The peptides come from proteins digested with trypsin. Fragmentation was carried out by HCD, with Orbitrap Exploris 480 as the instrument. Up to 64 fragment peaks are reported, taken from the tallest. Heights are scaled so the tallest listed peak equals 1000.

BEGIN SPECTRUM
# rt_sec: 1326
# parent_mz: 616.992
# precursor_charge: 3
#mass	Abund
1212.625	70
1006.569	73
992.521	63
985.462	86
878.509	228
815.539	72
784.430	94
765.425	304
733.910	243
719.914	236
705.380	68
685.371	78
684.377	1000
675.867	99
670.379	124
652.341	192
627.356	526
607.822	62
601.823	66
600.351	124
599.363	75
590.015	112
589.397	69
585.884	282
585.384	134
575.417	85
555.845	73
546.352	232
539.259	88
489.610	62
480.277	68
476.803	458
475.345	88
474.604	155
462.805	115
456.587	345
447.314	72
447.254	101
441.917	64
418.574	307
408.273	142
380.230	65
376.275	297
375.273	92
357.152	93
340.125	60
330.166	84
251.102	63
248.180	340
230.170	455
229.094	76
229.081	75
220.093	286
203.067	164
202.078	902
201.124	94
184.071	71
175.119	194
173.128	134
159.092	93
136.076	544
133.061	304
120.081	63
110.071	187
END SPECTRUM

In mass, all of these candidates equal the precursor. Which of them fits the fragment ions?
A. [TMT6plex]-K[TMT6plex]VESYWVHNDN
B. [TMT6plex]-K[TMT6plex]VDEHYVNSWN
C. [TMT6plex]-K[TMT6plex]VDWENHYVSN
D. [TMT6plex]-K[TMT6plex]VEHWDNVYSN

Answer: D

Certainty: 99%
Annotated peaks:
133.061 y1
220.093 y2
815.539 b3
408.273 b3²⁺
476.803 b4²⁺
627.356 b6²⁺
684.377 b7²⁺
733.910 b8²⁺
203.067 y2-NH3
675.867 b7-NH3²⁺
110.071 immonium H
136.076 immonium Y
159.092 immonium W
230.170 tag ion